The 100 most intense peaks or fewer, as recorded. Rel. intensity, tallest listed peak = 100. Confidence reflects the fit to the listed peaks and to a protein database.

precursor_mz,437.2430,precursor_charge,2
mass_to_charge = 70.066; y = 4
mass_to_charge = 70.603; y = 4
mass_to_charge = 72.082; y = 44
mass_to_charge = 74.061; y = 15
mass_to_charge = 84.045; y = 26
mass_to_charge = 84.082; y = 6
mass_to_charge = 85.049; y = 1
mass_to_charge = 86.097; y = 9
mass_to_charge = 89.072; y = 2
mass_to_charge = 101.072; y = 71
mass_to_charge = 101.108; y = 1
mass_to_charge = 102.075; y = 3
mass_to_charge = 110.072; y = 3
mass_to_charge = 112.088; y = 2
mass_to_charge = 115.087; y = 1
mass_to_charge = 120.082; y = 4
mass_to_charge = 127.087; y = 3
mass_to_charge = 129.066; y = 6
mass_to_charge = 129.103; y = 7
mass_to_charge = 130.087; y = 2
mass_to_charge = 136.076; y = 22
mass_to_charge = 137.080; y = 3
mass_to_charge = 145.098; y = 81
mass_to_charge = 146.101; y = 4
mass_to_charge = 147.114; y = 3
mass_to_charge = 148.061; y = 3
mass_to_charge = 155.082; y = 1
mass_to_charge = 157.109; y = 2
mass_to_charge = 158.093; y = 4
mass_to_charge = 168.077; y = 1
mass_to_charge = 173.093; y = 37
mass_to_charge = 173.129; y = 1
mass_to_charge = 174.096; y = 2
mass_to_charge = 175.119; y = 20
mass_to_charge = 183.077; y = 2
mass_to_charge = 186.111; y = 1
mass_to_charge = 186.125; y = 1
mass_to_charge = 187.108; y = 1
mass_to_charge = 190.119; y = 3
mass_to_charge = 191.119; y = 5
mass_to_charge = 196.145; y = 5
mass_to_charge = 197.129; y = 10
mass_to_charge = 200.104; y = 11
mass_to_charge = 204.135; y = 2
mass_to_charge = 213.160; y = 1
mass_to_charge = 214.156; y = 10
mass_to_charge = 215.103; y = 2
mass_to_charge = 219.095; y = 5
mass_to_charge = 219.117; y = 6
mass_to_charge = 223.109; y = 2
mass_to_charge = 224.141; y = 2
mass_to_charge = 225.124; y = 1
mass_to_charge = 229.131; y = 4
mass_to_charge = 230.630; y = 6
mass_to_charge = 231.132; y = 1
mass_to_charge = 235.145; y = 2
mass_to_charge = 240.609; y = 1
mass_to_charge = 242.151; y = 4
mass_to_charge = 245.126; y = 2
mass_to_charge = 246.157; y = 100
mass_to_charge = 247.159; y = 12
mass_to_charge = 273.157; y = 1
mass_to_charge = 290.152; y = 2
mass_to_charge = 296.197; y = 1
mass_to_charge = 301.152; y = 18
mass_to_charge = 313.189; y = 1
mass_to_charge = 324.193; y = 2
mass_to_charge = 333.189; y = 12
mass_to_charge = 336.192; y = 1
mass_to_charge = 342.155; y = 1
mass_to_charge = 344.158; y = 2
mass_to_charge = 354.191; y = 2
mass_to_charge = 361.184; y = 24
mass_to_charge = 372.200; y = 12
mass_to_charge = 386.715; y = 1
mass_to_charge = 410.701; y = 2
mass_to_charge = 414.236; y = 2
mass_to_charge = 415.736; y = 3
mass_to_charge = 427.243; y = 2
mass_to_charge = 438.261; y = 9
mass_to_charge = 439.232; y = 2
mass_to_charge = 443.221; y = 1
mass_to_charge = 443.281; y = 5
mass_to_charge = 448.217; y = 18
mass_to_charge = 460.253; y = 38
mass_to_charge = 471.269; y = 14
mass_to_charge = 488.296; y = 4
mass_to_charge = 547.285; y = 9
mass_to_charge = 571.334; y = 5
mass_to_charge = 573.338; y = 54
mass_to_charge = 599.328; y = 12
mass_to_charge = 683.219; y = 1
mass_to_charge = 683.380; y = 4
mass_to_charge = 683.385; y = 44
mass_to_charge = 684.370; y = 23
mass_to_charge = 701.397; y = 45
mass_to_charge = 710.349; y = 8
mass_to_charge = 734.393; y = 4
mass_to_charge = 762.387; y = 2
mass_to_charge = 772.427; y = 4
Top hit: TAQIVDAR - fairly high
Modified residues: none
Formula: C36H64N12O13
Theoretical neutral mass: 872.4716 Da
Matched intensity: 73%
Cleavages seen: 7 of 7
Order not shown by the fragments: none
Interpreted peaks:
* 72.082 = Imm-V
* 74.061 = a1
* 84.045 = Imm-Q-NH3
* 85.049 = Imm-Q-NH3 isotope
* 86.097 = Imm-L/I
* 101.072 = Imm-Q
* 102.075 = Imm-Q isotope
* 112.088 = Imm-R-NH3
* 145.098 = a2
* 146.101 = a2 isotope
* 155.082 = b2-H2O
* 157.109 = y1-H2O
* 158.093 = y1-NH3
* 173.093 = b2
* 174.096 = b2 isotope
* 175.119 = y1
* 187.108 = int. VD-CO
* 200.104 = int. AQ
* 213.160 = int. IV
* 214.156 = int. QI-CO
* 215.103 = int. VD
* 229.131 = y2-NH3
* 230.630 = y4++
* 231.132 = y4++ isotope
* 242.151 = int. QI
* 246.157 = y2
* 247.159 = y2 isotope
* 273.157 = a3
* 301.152 = b3
* 313.189 = int. AQI
* 344.158 = y3-NH3
* 361.184 = y3
* 414.236 = b4
* 443.221 = y4-NH3
* 460.253 = y4
* 573.338 = y5
* 683.385 = y6-H2O
* 684.370 = y6-NH3
* 701.397 = y6
* 772.427 = y7

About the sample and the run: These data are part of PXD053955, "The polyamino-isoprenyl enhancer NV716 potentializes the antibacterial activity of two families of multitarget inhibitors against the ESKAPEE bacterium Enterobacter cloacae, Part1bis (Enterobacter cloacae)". The sample derives from Enterobacter cloacae. Sample conditions: strain: ATCC 23355; material: cell lysate; extract: streptavidin enrichment of click-labelled proteins. Digestion of the proteins employed trypsin. The peptides were measured on Q Exactive Plus. Processing: isotope clusters collapsed and converted to charge 1; other peaks left as measured.